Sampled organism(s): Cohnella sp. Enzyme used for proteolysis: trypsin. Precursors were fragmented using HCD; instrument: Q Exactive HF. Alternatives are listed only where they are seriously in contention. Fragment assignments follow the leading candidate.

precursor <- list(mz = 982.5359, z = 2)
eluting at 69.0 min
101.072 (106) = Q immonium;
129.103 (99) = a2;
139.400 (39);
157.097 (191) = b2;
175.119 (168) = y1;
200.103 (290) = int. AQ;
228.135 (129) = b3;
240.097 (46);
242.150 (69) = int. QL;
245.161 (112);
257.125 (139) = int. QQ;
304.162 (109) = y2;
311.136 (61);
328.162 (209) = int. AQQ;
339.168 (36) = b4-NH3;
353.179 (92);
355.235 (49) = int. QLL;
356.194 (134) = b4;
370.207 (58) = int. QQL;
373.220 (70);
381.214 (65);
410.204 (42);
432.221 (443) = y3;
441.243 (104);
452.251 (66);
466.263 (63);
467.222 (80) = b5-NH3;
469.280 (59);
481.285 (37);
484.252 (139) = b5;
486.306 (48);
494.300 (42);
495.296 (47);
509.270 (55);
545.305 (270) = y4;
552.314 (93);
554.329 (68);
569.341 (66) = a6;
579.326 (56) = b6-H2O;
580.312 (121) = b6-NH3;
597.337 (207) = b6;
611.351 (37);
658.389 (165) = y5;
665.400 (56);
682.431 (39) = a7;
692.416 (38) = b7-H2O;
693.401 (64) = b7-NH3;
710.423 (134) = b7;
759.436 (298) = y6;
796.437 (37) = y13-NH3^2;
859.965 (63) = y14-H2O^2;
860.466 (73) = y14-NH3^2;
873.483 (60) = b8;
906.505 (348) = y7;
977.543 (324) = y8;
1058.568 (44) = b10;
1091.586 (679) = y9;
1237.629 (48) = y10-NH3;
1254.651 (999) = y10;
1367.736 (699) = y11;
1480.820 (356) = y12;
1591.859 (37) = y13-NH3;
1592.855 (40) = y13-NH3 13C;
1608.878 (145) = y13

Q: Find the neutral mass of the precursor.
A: It is 1963.057 Da, since (m/z − 1.00728) × 2 gives that value.

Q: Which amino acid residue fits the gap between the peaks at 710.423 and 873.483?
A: Taking the difference yields 163.060, in agreement with tyrosine (Y), residue mass 163.063.

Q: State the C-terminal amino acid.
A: Arginine, R.

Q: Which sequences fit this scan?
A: GVAQQLLYNAFTLIQER
Match confidence: 99%
Runners-up: none

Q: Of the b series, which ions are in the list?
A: b2, b3, b4, b5, b6, b7, b8 and b10.

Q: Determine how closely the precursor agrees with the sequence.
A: Error +2.3 ppm vs. calculated m/z 982.5336.

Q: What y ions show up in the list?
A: y1, y2, y3, y4, y5, y6, y7, y8, y9, y10, y11, y12 and y13.